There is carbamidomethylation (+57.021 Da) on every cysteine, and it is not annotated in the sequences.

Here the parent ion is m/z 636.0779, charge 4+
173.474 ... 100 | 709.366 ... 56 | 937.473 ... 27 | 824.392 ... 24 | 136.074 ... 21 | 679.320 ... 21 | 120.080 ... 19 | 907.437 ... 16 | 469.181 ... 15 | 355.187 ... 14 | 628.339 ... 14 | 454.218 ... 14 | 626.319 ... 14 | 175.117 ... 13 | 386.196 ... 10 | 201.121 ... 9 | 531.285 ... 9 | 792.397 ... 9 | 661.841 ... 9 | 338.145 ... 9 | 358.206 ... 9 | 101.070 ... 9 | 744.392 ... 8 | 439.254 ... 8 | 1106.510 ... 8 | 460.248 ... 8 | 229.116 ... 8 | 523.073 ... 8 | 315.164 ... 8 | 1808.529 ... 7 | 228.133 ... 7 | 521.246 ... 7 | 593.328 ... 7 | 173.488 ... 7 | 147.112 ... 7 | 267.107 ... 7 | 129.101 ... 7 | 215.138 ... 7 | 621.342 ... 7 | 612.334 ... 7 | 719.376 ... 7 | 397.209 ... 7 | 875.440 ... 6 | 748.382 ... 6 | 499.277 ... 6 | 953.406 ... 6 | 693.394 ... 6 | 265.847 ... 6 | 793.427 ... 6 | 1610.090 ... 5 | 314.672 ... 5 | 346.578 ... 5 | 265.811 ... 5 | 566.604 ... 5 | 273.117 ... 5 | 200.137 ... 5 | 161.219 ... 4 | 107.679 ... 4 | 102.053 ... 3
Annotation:
y1: 175.117
y6: 709.366
y6^2+: 355.187
y7: 824.392
y8: 937.473
y12^2+: 626.319
y13^2+: 661.841
y17^2+: 875.440
b2: 267.107
b3: 338.145
b4: 469.181
b6: 679.320
b7: 792.397
b8: 907.437
b8^2+: 454.218
b10: 1106.510
a1: 102.053
LD-CO internal: 201.121
GGI internal: 228.133
LD internal: 229.116
ASGG internal: 273.117
SGGI internal: 315.164
PLLD internal: 439.254
Imm-Q: 101.070
Shortlist:
- EHAMPLLDAQLASGGIIDPVNSHR (0.99)
Mods: none
Chemical formula: C109H177N33O35S
Calculated mass: 2540.2806 Da
Error: +0.8 ppm
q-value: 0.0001
Measured neutral mass: 2540.282 Da

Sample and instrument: Sample source (organism): Labeo rohita. Sample details: material: intestine tissue; treatment: vehicle (PBS injection); time: 48 hours post infection. The digesting enzyme was trypsin. MS instrument: Orbitrap Fusion | fragmentation: HCD.